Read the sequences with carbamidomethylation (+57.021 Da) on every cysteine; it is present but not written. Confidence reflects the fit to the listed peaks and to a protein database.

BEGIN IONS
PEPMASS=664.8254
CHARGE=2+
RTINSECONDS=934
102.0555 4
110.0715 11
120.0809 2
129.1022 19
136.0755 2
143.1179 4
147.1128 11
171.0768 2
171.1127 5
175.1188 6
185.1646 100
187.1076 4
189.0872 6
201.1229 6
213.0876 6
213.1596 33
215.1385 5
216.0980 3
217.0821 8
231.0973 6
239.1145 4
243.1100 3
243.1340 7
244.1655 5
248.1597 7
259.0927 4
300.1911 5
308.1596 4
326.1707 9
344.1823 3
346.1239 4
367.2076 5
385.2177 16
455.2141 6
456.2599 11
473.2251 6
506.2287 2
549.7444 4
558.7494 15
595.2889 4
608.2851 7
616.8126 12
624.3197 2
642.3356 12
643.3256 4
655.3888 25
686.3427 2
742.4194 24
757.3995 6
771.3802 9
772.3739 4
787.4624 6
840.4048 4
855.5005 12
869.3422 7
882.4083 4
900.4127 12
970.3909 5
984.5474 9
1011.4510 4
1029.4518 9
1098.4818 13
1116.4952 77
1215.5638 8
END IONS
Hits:
* IVSEEEWAHTK (prob. 0.99)
PTMs: none; Elemental formula: C59H89N15O20; Theoretical neutral mass: 1327.6408 Da; Matched intensity: 67%; From protein: Carnitine O-acetyltransferase (CRAT, P43155); Taxon: Homo sapiens; Precursor neutral mass: 1327.636 Da
Explained peaks:
- 102.0555: imm E
- 110.0715: imm H
- 129.1022: y1-H2O
- 147.1128: y1
- 185.1646: a2
- 187.1076: int(VS)
- 189.0872: int(SE-CO)
- 213.1596: b2
- 217.0821: int(SE)
- 231.0973: int(EE-CO)
- 239.1145: int(HT)
- 248.1597: y2
- 259.0927: int(EE)
- 300.1911: b3
- 346.1239: int(SEE)
- 367.2076: y3-H2O
- 385.2177: y3
- 456.2599: y4
- 506.2287: y8-H2O^2+
- 549.7444: y9-H2O^2+
- 558.7494: y9^2+
- 608.2851: y10^2+
- 624.3197: y5-H2O
- 642.3356: y5
- 771.3802: y6
- 882.4083: y7-H2O
- 900.4127: y7
- 1011.4510: y8-H2O
- 1029.4518: y8
- 1098.4818: y9-H2O
- 1116.4952: y9
- 1215.5638: y10

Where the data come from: Sample: Homo sapiens. The sample: run type: fraction series; strain: Hep3B; material: cells; health: hepatocellular carcinoma; method: Q Exactive, data-dependent LC-MS/MS; fraction: fraction 22. Fragmentation = HCD.